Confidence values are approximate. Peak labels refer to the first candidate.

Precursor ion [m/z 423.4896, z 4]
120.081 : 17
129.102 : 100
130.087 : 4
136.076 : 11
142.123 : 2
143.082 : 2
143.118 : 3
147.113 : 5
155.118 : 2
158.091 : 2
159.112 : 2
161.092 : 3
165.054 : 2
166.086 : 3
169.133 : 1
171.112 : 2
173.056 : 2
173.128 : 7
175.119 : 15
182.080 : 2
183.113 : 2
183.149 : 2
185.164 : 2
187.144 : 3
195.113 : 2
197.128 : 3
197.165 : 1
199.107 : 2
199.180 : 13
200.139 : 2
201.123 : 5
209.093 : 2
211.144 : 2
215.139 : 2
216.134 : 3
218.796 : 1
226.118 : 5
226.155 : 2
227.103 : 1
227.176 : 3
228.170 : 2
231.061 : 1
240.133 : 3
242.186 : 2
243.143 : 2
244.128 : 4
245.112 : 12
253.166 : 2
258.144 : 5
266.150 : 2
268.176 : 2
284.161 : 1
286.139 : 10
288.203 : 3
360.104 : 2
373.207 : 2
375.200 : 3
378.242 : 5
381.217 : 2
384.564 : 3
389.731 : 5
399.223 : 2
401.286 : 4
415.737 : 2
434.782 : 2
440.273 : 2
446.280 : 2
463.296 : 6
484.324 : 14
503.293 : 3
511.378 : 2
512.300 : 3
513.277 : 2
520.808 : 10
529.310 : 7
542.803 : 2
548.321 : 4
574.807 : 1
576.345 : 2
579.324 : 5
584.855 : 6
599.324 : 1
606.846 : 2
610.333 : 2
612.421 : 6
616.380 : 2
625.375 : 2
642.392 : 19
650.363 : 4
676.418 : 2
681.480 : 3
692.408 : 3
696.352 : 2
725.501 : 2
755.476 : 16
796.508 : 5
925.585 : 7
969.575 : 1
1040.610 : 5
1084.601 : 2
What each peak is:
175.119 → y(1)
288.203 → y(2)
401.286 → y(3)
548.321 → y(4)
676.418 → y(5)
574.807 → y(9)(2+)
227.176 → b(2)
158.091 → y(1)-NH3
484.324 → y(4)-CH4SO
266.150 → y(4)-NH3(2+)
612.421 → y(5)-CH4SO
725.501 → y(6)-CH4SO
969.575 → y(8)-CH4SO
1084.601 → y(9)-CH4SO
542.803 → y(9)-CH4SO(2+)
199.180 → a(2)
Proposed sequence: LLTSKDDELKM(+15.99)IIR [0.90]
Calculated mass: 1689.9335 Da
Matched intensity: 16%
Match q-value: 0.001
Observed mass: 1689.929 Da
Stretches of unproven order: T3-K5, D6-L9

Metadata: Proteolytic enzyme: trypsin. Instrument used: Q Exactive. Fragmentation used: HCD.